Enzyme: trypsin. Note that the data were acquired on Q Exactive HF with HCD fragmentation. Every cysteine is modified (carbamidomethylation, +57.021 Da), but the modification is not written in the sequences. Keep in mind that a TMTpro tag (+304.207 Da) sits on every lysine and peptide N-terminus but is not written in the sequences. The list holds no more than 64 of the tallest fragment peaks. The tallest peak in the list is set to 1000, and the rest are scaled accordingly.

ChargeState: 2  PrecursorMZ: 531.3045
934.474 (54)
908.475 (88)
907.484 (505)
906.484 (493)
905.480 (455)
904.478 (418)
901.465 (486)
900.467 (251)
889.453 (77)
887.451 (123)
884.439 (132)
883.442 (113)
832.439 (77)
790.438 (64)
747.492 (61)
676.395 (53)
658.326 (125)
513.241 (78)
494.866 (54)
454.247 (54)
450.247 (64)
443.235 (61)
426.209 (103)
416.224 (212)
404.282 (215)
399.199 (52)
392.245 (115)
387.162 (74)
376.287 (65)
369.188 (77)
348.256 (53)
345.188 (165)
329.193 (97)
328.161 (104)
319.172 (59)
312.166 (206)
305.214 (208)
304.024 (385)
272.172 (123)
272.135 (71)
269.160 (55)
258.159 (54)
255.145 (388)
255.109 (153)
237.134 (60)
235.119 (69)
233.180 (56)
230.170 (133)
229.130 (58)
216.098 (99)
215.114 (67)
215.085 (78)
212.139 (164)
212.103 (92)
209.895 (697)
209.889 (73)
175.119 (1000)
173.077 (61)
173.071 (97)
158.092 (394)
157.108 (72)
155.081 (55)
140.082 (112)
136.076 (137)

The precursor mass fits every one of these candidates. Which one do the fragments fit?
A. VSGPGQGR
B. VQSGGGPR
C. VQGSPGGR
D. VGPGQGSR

B.

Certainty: 95%
Other candidates: VSQNGPR (5%)
Marked peaks under the best match: {"157.11": "y1-H2O+", "158.09": "y1-NH3+", "175.12": "y1+", "212.10": "int GGP", "255.15": "y2-NH3+", "272.17": "y2+", "305.21": "cleaved tag", "312.17": "y3-NH3+", "329.19": "y3+", "369.19": "y4-NH3+", "376.29": "a1+", "404.28": "b1+", "426.21": "y5-NH3+", "443.24": "y5+", "513.24": "y6-NH3+", "658.33": "y7+", "676.40": "b4+", "790.44": "b6+"}